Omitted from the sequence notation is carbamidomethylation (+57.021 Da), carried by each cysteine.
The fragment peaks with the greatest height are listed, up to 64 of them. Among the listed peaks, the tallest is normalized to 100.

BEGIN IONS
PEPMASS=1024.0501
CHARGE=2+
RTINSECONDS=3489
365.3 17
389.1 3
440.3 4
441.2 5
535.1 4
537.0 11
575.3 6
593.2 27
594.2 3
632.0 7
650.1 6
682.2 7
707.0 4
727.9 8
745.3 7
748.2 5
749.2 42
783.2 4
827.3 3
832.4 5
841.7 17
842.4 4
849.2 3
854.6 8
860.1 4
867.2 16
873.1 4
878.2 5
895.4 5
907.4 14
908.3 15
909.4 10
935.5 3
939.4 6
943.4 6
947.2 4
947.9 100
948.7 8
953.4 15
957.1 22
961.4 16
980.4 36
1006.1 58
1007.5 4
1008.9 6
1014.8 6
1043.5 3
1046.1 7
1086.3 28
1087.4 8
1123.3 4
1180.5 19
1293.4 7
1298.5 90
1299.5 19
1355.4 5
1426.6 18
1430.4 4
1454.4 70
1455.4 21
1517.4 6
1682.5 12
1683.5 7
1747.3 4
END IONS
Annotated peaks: y3 at 365.3 | y5 at 593.2 | y7 at 749.2 | y9 at 961.4 | y10 at 1123.3 | y11 at 1180.5 | y12 at 1293.4 | y18++ at 980.4 | b8 at 867.2 | b10 at 1086.3 | b12 at 1298.5 | b13 at 1355.4 | b14 at 1454.4 | b14++ at 727.9 | b16 at 1682.5 | b16++ at 841.7 | b18++ at 947.9 | y9-H2O at 943.4 | b8-H2O at 849.2 | a14 at 1426.6 | y5 M+1 at 594.2 | b10 M+1 at 1087.4 | b12 M+1 at 1299.5 | b14 M+1 at 1455.4 | b16 M+1 at 1683.5
Candidates, best first:
1. SVVLMSHLGR(+6)PDGVPMPDK(+6) [99%]
Bond coverage: 10 of 18
Protein: Phosphoglycerate kinase 1 (Pgk1, P09411)
Residues: 57-75
Taxon: Mus musculus
Neutral mass: 2046.086 Da
Order not shown by the fragments: V2-H7, P11-D12, P15-M16, P17-D18

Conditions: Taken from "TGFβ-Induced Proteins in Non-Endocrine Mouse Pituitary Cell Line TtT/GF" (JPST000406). The origin of the sample is Mus musculus. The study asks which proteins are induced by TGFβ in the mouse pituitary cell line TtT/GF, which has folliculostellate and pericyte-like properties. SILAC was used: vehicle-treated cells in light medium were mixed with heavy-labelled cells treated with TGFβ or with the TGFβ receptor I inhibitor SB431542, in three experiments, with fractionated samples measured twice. Recorded for this sample: strain: TtT/GF; material: cultured cells; silac mix: vehicle (light) and SB431542 TGFβ receptor I inhibitor (heavy); fraction: fraction 14. Protein cleavage by trypsin. The mass spectrometer used for acquisition was LTQ Orbitrap. Expect fragment mass errors of up to 0.5 m/z.